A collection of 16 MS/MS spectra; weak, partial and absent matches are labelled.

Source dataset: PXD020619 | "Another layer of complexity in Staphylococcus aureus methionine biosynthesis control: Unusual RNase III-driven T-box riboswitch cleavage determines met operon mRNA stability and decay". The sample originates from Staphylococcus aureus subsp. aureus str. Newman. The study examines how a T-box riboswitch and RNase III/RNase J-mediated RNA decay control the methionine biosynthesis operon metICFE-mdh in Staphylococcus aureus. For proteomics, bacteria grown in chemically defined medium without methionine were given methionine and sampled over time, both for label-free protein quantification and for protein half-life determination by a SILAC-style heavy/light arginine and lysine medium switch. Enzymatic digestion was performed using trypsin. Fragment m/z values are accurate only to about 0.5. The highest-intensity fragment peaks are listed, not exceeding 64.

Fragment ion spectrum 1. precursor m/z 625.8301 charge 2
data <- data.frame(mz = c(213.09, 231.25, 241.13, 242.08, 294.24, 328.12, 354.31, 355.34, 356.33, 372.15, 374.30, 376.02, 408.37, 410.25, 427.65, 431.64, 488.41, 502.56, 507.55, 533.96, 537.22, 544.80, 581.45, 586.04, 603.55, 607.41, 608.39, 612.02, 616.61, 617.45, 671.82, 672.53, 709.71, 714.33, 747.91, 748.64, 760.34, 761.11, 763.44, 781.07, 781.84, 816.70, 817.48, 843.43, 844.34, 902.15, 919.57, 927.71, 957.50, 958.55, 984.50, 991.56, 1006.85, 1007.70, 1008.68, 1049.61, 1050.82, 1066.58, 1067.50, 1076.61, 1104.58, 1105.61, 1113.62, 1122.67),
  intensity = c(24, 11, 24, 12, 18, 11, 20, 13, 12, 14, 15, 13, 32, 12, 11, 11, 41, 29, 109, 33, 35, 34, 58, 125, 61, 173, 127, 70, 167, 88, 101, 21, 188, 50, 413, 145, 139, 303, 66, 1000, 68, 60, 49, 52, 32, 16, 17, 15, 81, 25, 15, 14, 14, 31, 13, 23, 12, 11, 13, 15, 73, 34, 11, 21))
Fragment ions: {"294.24": "y2 +FK", "408.37": "y3 +N", "537.22": "y4 +E", "763.44": "y6 +PE", "533.96": "y8++ +FR", "488.41": "b4", "714.33": "b6 +PE", "843.43": "b7 +E", "957.50": "b8 +N", "1104.58": "b9 +F", "1049.61": "y8-NH3", "581.45": "y9-H2O++", "616.61": "precursor-H2O++", "844.34": "b7 isotope", "958.55": "b8 isotope", "1105.61": "b9 isotope"}
Putative peptide: ALFRPEENFK, probability 0.90
Modifications: none
Mass error: +0.1 ppm
Neutral mass: 1249.646 Da

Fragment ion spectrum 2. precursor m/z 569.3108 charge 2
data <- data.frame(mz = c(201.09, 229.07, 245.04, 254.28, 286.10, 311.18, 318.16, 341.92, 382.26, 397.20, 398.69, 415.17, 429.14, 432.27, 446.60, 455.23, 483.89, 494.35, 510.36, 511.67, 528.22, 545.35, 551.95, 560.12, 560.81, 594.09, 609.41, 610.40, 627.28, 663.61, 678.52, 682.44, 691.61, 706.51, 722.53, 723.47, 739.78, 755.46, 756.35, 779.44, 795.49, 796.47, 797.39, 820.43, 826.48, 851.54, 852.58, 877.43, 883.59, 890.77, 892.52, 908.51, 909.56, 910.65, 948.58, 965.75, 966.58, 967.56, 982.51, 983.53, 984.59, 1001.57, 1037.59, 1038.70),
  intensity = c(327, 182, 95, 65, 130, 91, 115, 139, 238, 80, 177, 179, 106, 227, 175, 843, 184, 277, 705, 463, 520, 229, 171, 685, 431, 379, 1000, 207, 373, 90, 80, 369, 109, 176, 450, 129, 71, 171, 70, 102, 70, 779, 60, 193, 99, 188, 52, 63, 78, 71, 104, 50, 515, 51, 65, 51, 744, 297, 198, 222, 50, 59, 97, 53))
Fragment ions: {"318.16": "y2 +YK(+8.01)", "432.27": "y3 +N", "545.35": "y4 +L", "682.44": "y5 +H", "341.92": "y5++", "796.47": "y6 +N", "398.69": "y6++", "909.56": "y7 +I", "455.23": "y7++", "229.07": "b2 +DI", "706.51": "b6", "820.43": "b7 +N", "983.53": "b8 +Y", "415.17": "y3-NH3", "779.44": "y6-NH3", "892.52": "y7-NH3", "201.09": "a2", "678.52": "a6", "560.12": "precursor-H2O++", "797.39": "y6 isotope", "910.65": "y7 isotope", "984.59": "b8 isotope"}
Putative peptide: DIINHLNYK(+8.01), probability 0.99
Modifications: a heavy SILAC label on K9
Mass error: +0.1 ppm
Neutral mass: 1136.607 Da

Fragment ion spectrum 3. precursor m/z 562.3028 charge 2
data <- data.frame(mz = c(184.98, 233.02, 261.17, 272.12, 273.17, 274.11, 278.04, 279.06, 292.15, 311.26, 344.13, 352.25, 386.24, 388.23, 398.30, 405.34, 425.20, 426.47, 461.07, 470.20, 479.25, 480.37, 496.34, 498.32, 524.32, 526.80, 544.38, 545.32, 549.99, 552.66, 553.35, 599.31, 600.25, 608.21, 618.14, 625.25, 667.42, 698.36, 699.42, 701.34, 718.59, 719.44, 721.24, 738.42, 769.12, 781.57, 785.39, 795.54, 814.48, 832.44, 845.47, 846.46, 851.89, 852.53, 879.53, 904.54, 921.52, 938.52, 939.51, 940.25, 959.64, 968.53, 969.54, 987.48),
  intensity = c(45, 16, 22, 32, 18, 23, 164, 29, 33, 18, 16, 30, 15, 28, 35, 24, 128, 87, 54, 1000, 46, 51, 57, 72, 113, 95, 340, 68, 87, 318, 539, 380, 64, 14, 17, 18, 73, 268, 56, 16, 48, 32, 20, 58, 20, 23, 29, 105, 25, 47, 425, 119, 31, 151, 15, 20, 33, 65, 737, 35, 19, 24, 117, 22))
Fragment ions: {"292.15": "y2 +HK(+8.01)", "405.34": "y3 +I", "667.42": "y5 +DF", "738.42": "y6 +A", "795.54": "y7 +G", "398.30": "y7++", "852.53": "y8 +G", "939.51": "y9 +S", "470.20": "y9++", "526.80": "y10++ +I", "272.12": "b3 +AIS", "386.24": "b5 +GG", "832.44": "b9", "969.54": "b10 +H", "388.23": "y3-NH3", "921.52": "y9-H2O", "311.26": "b4-H2O", "701.34": "b8-H2O", "814.48": "b9-H2O", "553.35": "precursor-H2O++"}
Putative peptide: AISGGADFIHK(+8.01), probability 0.99
Modifications: a heavy SILAC label on K11
Mass error: -0.2 ppm
Neutral mass: 1122.591 Da

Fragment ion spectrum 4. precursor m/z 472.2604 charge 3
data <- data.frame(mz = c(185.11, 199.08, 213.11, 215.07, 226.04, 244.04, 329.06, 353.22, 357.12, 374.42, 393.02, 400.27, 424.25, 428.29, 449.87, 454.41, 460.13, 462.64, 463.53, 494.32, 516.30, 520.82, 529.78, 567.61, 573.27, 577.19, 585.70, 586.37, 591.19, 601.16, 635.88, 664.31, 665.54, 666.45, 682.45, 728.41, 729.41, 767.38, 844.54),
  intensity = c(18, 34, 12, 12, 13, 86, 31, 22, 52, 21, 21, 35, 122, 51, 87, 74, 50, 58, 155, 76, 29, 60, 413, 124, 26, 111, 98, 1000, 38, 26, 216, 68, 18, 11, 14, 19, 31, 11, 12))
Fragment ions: {"591.19": "y4", "494.32": "y8++", "529.78": "y9++ +A", "586.37": "y10++ +I", "635.88": "y11++ +V", "424.25": "y11+++", "664.31": "y12++ +G", "244.04": "b3 +SGV", "357.12": "b4 +I", "428.29": "b5 +A", "573.27": "y4-H2O", "520.82": "y9-H2O++", "577.19": "y10-H2O++"}
Putative peptide: SGVIATSAHWLHK(+8.01), probability 0.50; else SGVIATSAHWIHK(+8.01), probability 0.50
Neutral mass: 1413.759 Da

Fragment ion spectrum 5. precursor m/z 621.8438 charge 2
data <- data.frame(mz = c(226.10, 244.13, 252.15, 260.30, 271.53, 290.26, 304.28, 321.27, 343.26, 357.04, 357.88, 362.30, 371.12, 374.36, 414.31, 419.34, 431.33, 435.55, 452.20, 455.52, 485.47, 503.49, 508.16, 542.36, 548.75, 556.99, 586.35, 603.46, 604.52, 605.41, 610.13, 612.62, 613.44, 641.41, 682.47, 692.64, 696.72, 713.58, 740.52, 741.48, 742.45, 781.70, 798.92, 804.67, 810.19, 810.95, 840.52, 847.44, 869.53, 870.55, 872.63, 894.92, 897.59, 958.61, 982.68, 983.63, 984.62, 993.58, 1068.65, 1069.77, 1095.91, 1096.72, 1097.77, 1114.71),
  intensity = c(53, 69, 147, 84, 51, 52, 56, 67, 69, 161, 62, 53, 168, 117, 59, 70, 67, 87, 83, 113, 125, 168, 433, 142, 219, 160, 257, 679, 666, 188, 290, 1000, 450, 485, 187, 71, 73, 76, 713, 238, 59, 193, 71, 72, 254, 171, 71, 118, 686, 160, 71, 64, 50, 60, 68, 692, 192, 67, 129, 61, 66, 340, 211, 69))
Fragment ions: {"260.30": "y2 +IK", "374.36": "y3 +N", "503.49": "y4 +E", "958.61": "y8", "414.31": "b3 +(+57.02)-RAE", "542.36": "b4 +Q", "641.41": "b5 +V", "740.52": "b6 +V", "869.53": "b7 +E", "435.55": "b7++", "983.63": "b8 +N", "1096.72": "b9 +I", "485.47": "y4-H2O", "1068.65": "a9", "612.62": "precursor-H2O++", "741.48": "b6 isotope", "870.55": "b7 isotope", "984.62": "b8 isotope", "1097.77": "b9 isotope"}
Putative peptide: (+57.02)-RAEQVVENIK, probability 0.45
Neutral mass: 1241.673 Da

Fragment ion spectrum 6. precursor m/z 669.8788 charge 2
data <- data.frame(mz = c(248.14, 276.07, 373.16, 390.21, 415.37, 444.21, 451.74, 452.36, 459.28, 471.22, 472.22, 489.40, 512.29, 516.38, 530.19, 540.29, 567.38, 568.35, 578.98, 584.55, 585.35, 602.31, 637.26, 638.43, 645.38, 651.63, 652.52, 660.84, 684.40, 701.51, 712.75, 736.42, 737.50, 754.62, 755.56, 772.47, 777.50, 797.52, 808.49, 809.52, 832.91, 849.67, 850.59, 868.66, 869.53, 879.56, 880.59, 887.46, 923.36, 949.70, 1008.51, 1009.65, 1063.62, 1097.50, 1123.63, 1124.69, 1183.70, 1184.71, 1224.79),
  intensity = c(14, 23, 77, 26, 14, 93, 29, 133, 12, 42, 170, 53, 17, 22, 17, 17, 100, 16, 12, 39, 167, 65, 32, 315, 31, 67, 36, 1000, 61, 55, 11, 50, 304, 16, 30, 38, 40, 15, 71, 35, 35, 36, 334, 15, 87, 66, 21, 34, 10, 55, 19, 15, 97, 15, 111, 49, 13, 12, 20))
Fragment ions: {"452.36": "y4", "567.38": "y5 +D", "638.43": "y6 +A", "737.50": "y7 +V", "850.59": "y8 +L", "949.70": "y9 +V", "1063.62": "y10 +N", "276.07": "b2 +QF", "390.21": "b3 +N", "489.40": "b4 +V", "602.31": "b5 +L", "701.51": "b6 +V", "772.47": "b7 +A", "887.46": "b8 +D", "373.16": "b3-NH3", "471.22": "b4-H2O", "472.22": "b4-NH3", "585.35": "b5-NH3", "684.40": "b6-NH3", "755.56": "b7-NH3", "869.53": "b8-H2O", "660.84": "precursor-H2O++", "568.35": "y5 isotope"}
Putative peptide: QFNVLVADPISK(+8.01), probability 0.99
Modifications: a heavy SILAC label on K12
Mass error: -0.3 ppm
Neutral mass: 1337.743 Da

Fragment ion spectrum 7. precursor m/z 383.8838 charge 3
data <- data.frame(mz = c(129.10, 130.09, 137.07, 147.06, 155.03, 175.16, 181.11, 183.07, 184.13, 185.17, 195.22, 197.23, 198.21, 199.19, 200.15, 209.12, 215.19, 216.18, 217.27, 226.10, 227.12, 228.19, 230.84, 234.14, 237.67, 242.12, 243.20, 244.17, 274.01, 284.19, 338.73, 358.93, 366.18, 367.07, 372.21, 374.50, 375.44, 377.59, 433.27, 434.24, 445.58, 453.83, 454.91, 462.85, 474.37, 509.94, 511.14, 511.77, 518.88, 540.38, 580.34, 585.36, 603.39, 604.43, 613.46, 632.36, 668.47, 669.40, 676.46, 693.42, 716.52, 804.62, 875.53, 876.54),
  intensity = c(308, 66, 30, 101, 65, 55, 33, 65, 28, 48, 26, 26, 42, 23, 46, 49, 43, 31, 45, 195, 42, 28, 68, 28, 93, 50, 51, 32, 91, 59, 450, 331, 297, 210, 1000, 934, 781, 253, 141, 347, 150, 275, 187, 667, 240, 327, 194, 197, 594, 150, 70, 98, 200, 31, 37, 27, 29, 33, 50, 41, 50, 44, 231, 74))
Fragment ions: {"147.06": "y1 +K", "474.37": "y5", "237.67": "y5++", "603.39": "y6 +E", "716.52": "y7 +I", "358.93": "y7++", "462.85": "y9++ +AH", "226.10": "b2 +(+26.02)-AQ", "434.24": "b4 +AH", "274.01": "b5++ +I", "676.46": "b6 +E", "338.73": "b6++", "374.50": "b7++ +A", "875.53": "b9 +GA", "129.10": "y1-H2O", "585.36": "y6-H2O", "453.83": "y9-H2O++", "209.12": "b2-NH3", "198.21": "a2", "604.43": "y6 isotope", "876.54": "b9 isotope"}
Putative peptide: (+26.02)-AQAHIEAGAKK, probability 0.75
Neutral mass: 1148.630 Da

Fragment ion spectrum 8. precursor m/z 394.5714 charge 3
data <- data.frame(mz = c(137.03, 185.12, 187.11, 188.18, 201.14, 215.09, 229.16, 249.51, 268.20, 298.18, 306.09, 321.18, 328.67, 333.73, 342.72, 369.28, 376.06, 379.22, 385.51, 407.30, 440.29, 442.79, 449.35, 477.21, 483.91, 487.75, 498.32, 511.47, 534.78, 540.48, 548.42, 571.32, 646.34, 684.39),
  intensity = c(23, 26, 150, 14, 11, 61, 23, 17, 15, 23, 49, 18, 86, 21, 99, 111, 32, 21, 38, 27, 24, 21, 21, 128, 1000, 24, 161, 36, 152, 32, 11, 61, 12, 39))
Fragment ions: {"185.12": "y1 +R(+10.01)", "298.18": "y2 +I", "369.28": "y3 +A", "498.32": "y4 +E", "306.09": "y5++ +L", "487.75": "y8++ +LSY", "571.32": "b5", "684.39": "b6 +L", "342.72": "b6++", "407.30": "b7++ +E", "442.79": "b8++ +A", "333.73": "b6-H2O++"}
Putative peptide: AK(+8.01)LSYLEAIR(+10.01), probability 0.99
Modifications: a heavy SILAC label on K2 and a heavy SILAC label on R10
Mass error: -0.9 ppm
Neutral mass: 1180.692 Da

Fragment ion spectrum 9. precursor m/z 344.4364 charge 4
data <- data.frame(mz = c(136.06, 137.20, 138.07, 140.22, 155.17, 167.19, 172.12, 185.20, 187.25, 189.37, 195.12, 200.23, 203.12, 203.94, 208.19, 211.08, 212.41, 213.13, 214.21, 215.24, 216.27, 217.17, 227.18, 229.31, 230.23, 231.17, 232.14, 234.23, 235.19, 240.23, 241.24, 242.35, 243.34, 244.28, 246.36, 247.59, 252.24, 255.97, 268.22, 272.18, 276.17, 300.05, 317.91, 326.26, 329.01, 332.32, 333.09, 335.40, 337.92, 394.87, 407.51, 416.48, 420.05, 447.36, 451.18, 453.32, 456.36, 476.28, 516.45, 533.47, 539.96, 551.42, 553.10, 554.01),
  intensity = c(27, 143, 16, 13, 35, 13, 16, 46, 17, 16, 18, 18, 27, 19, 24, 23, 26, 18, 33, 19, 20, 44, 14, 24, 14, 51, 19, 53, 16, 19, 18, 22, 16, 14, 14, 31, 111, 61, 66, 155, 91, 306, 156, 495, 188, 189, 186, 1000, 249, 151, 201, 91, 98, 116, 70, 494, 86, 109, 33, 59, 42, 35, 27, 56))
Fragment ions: no assignments
Putative peptide: no confident match
Neutral mass: 1373.716 Da

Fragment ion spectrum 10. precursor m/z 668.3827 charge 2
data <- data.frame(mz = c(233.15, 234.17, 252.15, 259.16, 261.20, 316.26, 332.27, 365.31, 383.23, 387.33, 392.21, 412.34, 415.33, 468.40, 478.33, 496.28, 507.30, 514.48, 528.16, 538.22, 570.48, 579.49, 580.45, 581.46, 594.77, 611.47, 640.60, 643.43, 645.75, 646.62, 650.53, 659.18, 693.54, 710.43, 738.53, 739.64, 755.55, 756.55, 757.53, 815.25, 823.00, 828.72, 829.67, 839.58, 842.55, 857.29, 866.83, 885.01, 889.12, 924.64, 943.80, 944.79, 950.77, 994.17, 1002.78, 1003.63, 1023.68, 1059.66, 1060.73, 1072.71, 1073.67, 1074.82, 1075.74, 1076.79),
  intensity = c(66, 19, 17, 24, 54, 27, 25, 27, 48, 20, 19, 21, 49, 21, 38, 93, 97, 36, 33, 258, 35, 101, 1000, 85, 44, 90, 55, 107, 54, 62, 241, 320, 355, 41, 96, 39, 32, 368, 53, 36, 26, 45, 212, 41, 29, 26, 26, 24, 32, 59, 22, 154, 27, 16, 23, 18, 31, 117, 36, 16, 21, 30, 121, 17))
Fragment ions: {"412.34": "y3 +VQR(+10.01)", "580.45": "y5 +PA", "693.54": "y6 +I", "829.67": "y7 +K(+8.01)", "944.79": "y8 +D", "1075.74": "y9 +M", "538.22": "y9++", "261.20": "b2 +FI", "507.30": "b4 +MD", "643.43": "b5 +K(+8.01)", "756.55": "b6 +I", "924.64": "b8 +PA", "1023.68": "b9 +V", "738.53": "b6-H2O", "659.18": "precursor-H2O++", "581.46": "y5 isotope", "757.53": "b6 isotope", "1076.79": "y9 isotope"}
Putative peptide: FIMDK(+8.01)IPAVQR(+10.01), probability 0.99
Modifications: a heavy SILAC label on K5 and a heavy SILAC label on R11
Mass error: +0.7 ppm
Neutral mass: 1334.751 Da

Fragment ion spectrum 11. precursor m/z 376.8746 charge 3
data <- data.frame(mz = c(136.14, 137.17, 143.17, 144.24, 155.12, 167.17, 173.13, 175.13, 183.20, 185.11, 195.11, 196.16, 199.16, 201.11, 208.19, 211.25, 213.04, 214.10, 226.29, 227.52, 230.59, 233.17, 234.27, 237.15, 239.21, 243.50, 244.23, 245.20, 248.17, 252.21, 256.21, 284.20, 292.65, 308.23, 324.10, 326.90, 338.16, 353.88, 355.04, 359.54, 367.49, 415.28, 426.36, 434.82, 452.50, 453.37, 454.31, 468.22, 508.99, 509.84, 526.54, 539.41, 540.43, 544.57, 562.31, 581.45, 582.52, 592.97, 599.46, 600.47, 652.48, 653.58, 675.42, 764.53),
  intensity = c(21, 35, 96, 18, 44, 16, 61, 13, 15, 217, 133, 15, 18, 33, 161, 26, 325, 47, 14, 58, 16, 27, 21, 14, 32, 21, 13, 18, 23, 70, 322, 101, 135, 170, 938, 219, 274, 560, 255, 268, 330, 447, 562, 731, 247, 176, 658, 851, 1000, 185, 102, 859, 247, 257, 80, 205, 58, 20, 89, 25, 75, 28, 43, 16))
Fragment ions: no assignments
Putative peptide: unassigned
Neutral mass: 1127.602 Da

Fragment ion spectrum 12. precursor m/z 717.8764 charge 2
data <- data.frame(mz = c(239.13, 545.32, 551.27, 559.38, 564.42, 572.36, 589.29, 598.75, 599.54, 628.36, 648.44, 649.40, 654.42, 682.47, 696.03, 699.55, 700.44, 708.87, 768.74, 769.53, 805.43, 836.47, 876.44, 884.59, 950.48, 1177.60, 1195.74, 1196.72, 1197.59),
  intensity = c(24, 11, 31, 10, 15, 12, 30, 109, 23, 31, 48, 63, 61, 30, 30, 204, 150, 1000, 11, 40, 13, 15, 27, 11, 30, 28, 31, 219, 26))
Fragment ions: {"769.53": "y6", "1196.72": "y10", "598.75": "y10++", "239.13": "b2 +HT", "551.27": "b5 +PSQ", "648.44": "b6-H2O", "708.87": "precursor-H2O++", "1197.59": "y10 isotope"}
Putative peptide: HTPSQDK(+8.01)FTISR(+10.01), probability 0.75
Neutral mass: 1433.738 Da

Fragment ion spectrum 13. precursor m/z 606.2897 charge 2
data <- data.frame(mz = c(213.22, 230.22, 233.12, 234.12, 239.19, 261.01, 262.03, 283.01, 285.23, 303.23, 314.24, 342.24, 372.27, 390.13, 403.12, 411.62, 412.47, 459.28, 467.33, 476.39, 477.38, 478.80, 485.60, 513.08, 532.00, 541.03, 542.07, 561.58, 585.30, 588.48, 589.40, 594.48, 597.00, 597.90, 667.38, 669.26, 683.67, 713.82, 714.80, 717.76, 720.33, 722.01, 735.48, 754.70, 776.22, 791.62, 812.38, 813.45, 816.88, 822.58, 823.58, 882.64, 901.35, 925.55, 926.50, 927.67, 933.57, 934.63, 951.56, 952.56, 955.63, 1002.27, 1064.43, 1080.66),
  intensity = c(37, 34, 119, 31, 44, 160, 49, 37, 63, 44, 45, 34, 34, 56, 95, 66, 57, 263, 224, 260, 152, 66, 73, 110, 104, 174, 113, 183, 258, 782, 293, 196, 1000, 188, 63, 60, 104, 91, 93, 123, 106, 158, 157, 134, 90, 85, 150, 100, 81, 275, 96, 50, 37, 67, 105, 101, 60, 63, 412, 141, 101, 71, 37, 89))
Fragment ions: {"303.23": "y2 +KR", "588.48": "y5 +EGV", "735.48": "y6 +F", "822.58": "y7 +S", "951.56": "y8 +E", "476.39": "y8++", "1080.66": "y9 +E", "541.03": "y9++", "261.01": "b2 +ME", "390.13": "b3 +E", "285.23": "y2-H2O", "933.57": "y8-H2O", "934.63": "y8-NH3", "372.27": "b3-H2O", "233.12": "a2", "459.28": "y4 or b4-H2O", "597.00": "precursor-H2O++", "589.40": "y5 isotope", "823.58": "y7 isotope", "952.56": "y8 isotope"}
Putative peptide: MEESFEGVKR, probability 0.99
Modifications: none
Mass error: -0.3 ppm
Neutral mass: 1210.565 Da

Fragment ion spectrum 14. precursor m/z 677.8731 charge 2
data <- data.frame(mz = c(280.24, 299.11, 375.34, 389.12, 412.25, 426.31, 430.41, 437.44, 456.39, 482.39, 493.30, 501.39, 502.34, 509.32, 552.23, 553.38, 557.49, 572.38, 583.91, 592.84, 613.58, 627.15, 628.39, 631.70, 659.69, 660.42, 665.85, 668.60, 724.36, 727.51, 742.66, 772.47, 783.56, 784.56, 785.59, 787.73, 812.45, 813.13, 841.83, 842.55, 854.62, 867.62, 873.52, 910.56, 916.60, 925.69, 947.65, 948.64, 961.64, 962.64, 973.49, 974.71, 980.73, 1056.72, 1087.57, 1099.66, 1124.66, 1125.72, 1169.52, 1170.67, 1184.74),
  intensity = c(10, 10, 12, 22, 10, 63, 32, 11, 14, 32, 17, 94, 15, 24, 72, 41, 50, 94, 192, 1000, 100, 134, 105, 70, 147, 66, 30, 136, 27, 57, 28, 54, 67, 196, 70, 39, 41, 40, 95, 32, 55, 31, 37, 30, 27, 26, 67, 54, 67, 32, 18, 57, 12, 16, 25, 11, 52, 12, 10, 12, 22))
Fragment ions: {"430.41": "y3 +MNR(+10.01)", "501.39": "y4 +A", "572.38": "y5 +A", "772.47": "y7 +SI", "873.52": "y8 +T", "974.71": "y9 +T", "1184.74": "y11 +PL", "592.84": "y11++", "482.39": "b5", "783.56": "b8 +TSI", "854.62": "b9 +A", "925.69": "b10 +A", "1056.72": "b11 +M", "1170.67": "b12 +N", "412.25": "y3-H2O", "583.91": "y11-H2O++", "502.34": "y4 isotope"}
Putative peptide: GIPLTTSIAAMNR(+10.01), probability 0.99
Modifications: a heavy SILAC label on R13
Mass error: +0.2 ppm
Neutral mass: 1353.732 Da

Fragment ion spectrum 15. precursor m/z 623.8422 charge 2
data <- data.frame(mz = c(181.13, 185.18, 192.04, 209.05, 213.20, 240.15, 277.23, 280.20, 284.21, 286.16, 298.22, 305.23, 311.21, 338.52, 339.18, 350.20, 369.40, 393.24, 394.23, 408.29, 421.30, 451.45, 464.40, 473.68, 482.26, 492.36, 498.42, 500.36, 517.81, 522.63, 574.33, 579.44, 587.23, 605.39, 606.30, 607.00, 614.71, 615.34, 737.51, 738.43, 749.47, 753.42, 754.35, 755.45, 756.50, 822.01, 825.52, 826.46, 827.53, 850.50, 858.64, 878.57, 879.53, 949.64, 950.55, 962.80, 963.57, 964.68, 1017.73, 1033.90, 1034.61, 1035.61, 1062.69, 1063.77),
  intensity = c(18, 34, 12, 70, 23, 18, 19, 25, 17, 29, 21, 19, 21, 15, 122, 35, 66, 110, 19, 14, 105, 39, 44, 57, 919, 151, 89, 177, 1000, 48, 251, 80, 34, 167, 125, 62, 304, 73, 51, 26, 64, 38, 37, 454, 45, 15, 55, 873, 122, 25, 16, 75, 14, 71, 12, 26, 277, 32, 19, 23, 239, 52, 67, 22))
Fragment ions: {"298.22": "y2 +IR(+10.01)", "369.40": "y3 +A", "498.42": "y4 +E", "755.45": "y6 +QE", "826.46": "y7 +A", "963.57": "y8 +H", "482.26": "y8++", "1034.61": "y9 +A", "517.81": "y9++", "574.33": "y10++ +L", "213.20": "b2 +VL", "421.30": "b4 +AH", "492.36": "b5 +A", "749.47": "b7 +QE", "878.57": "b8 +E", "949.64": "b9 +A", "1062.69": "b10 +I", "280.20": "y2-H2O", "737.51": "y6-H2O", "393.24": "a4", "464.40": "a5", "850.50": "a8", "614.71": "precursor-H2O++", "756.50": "y6 isotope", "827.53": "y7 isotope", "879.53": "b8 isotope", "950.55": "b9 isotope", "964.68": "y8 isotope", "1035.61": "y9 isotope", "1063.77": "b10 isotope"}
Putative peptide: VLAHAQEEAIR(+10.01), probability 0.99
Modifications: a heavy SILAC label on R11
Mass error: -0.5 ppm
Neutral mass: 1245.670 Da

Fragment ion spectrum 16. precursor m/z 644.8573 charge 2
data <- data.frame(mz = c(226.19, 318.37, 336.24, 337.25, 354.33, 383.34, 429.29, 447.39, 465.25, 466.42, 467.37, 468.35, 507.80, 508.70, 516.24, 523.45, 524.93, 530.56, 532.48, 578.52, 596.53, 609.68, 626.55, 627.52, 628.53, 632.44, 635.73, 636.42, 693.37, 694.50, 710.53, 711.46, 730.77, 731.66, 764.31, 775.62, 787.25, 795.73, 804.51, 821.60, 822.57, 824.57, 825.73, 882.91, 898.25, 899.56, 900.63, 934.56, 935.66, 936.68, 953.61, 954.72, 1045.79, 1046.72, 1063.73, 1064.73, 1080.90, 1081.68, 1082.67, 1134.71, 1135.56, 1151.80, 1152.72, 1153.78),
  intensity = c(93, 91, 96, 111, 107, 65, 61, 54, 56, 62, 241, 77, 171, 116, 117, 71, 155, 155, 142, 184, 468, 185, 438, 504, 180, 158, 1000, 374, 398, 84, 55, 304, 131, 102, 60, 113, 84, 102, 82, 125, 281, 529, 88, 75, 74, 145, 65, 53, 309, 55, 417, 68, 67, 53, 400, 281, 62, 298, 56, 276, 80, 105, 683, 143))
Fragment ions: {"226.19": "y2 +AK(+8.01)", "354.33": "y3 +Q", "467.37": "y4 +L", "596.53": "y5 +E", "711.46": "y6 +D", "824.57": "y7 +L", "953.61": "y8 +E", "1081.68": "y9 +Q", "1152.72": "y10 +A", "336.24": "b3 +K(+8.01)AQ", "465.25": "b4 +E", "578.52": "b5 +L", "693.37": "b6 +D", "822.57": "b7 +E", "935.66": "b8 +L", "1063.73": "b9 +Q", "1134.71": "b10 +A", "337.25": "y3-NH3", "318.37": "b3-H2O", "447.39": "b4-H2O", "804.51": "b7-H2O", "1045.79": "b9-H2O", "532.48": "b9++ or y9-H2O++", "635.73": "precursor-H2O++", "468.35": "y4 isotope", "825.73": "y7 isotope", "954.72": "y8 isotope", "1064.73": "b9 isotope", "1082.67": "y9 isotope", "1135.56": "b10 isotope", "1153.78": "y10 isotope"}
Putative peptide: K(+8.01)AQELDELQAK(+8.01), probability 0.99
Modifications: a heavy SILAC label on K1 and a heavy SILAC label on K11
Mass error: -0.4 ppm
Neutral mass: 1287.700 Da